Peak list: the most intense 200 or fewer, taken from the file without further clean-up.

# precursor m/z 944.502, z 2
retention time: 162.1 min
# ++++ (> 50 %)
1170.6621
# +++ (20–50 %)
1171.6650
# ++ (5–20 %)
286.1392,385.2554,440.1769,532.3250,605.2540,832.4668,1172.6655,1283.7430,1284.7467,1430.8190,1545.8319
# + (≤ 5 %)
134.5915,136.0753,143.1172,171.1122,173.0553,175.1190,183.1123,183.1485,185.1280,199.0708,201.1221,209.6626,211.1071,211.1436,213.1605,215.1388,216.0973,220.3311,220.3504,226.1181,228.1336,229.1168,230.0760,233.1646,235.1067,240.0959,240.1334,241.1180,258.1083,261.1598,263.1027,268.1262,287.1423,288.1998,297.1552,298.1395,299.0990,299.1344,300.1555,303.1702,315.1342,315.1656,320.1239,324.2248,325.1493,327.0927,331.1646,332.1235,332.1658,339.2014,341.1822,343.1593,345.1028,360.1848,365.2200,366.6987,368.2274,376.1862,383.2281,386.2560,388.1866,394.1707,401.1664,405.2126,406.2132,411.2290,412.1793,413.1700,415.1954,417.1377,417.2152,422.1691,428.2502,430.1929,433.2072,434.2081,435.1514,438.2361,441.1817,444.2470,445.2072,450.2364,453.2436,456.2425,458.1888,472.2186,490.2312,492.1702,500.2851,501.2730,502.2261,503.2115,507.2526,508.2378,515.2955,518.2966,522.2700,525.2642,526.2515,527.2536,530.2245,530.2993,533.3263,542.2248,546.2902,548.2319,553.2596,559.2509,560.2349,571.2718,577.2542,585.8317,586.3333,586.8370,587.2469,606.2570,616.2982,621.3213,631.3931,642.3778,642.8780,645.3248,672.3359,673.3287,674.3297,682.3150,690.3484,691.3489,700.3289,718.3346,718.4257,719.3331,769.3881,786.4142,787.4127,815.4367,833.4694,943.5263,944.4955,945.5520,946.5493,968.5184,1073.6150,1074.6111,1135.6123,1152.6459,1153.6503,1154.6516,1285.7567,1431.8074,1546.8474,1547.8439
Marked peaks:
175.1190 y1 +R
288.1998 y2 +L
385.2554 y3 +P
532.3250 y4 +F
631.3931 y5 +V
718.4257 y6 +S
832.4668 y7 +N
1073.6150 y9 +QL
1170.6621 y10 +P
585.8317 y10(2+)
1283.7430 y11 +L
642.3778 y11(2+)
1430.8190 y12 +F
1545.8319 y13 +D
173.0553 b2 +GD
230.0760 b3 +G
343.1593 b4 +L
458.1888 b5 +D
605.2540 b6 +F
718.3346 b7 +L
368.2274 y3-NH3
515.2955 y4-NH3
815.4367 y7-NH3
1152.6459 y10-H2O
1153.6503 y10-NH3
325.1493 b4-H2O
440.1769 b5-H2O
587.2469 b6-H2O
700.3289 b7-H2O
315.1656 a4
430.1929 a5
690.3484 a7
944.4955 parent(2+)
143.1172 internal GL-CO
171.1122 internal GL
183.1485 internal LP-CO
201.1221 internal LD-CO
211.1436 internal LP
226.1181 internal PQ
228.1336 internal LN
229.1168 internal LD
233.1646 internal FL-CO
235.1067 internal DF-CO
261.1598 internal FL
263.1027 internal DF
286.1392 internal DGL
339.2014 internal LPQ
376.1862 internal LDF
401.1664 internal DGLD
433.2072 internal GLDF
453.2436 internal PQLN
287.1423 internal DGL isotope
386.2560 y3 isotope
434.2081 internal GLDF isotope
441.1817 b5-H2O isotope
533.3263 y4 isotope
586.3333 y10(2+) isotope
586.8370 y10(2+) 2nd isotope
606.2570 b6 isotope
642.8780 y11(2+) isotope
691.3489 a7 isotope
719.3331 b7 isotope
833.4694 y7 isotope
1074.6111 y9 isotope
1154.6516 y10-NH3 isotope
1171.6650 y10 isotope
1172.6655 y10 2nd isotope
1284.7467 y11 isotope
1285.7567 y11 2nd isotope
1546.8474 y13 isotope
1547.8439 y13 2nd isotope
Top hit: GDGLDFLPQLNSVFPLR, probability 0.99
Calculated mass: 1886.9890 Da
Bond coverage: 14 of 16
Protein match: Protein NEDD1 (Nedd1, P33215)
Taxon: Mus musculus
Measured neutral mass: 1886.989 Da
Residues the ladder does not order: G1-D2, Q9-L10

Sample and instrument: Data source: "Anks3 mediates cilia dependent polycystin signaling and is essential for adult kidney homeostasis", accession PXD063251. Species: Mus musculus. Recorded for this sample: strain: Pkd1 flox/flox; Pax8rtTA; TetOCre; material: primary kidney cell culture; extract: anti-Anks3 immunoprecipitate, 75 kDa gel band. Proteins were cut into peptides with trypsin. The instrument in this experiment was Q Exactive Plus.